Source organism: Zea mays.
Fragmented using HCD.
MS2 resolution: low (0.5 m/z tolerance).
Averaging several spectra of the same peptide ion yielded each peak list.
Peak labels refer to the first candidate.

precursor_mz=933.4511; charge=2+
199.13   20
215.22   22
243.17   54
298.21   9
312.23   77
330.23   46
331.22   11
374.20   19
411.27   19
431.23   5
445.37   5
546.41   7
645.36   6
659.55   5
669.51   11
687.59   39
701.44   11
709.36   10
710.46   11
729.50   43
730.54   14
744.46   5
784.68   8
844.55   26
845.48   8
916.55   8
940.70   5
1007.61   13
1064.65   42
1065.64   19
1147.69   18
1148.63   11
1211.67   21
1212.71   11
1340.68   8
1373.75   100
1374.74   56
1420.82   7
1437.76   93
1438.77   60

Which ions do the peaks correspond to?
215.22,a2
243.17,b2
312.23,b3-H2O
330.23,b3
411.27,b4-H2O
710.46,y13-H2O(2+)
729.50,y7
730.54,y7+i
844.55,y8
845.48,y8+i
1007.61,y9
1064.65,y10
1065.64,y10+i
1211.67,y11
1212.71,y11+i
1340.68,y12
1420.82,y13-NH3
1437.76,y13
1438.77,y13+i

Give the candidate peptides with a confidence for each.
LESVPEM(+15.99)GYDALSSVPR - 99%